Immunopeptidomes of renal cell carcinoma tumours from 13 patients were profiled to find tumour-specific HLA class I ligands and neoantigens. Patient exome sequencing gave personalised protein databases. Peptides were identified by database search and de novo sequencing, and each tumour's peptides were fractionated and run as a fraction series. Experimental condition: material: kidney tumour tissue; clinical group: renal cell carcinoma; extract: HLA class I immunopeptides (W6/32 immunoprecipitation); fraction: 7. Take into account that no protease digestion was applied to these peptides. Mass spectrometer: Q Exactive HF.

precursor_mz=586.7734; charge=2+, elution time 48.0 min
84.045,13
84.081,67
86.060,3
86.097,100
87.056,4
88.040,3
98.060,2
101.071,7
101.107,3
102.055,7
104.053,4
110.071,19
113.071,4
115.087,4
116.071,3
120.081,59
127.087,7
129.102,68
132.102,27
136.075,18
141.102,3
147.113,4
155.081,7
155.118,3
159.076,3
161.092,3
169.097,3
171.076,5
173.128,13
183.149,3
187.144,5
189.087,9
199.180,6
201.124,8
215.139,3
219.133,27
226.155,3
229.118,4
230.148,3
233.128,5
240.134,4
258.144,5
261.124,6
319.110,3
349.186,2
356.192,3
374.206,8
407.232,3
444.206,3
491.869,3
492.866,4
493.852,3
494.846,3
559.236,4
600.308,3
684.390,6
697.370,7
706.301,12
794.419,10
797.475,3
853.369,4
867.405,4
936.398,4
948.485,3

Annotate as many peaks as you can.
84.045 Imm-E-H2O, 84.081 Imm-K-NH3, 86.097 Imm-L/I, 88.040 Imm-D, 101.107 a1+, 102.055 Imm-E, 120.081 Imm-F, 132.102 y1+, 161.092 internal TS-CO, 171.076 internal TS-H2O, 189.087 internal TS, 201.124 y2-H2O+, 219.133 y2+, 230.148 a2+, 240.134 b2-H2O+, 258.144 b2+, 444.206 b4+, 559.236 b5+, 706.301 b6+, 853.369 b7+, 936.398 b8-H2O+

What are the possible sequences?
{"KEADDFFTSL": 0.90}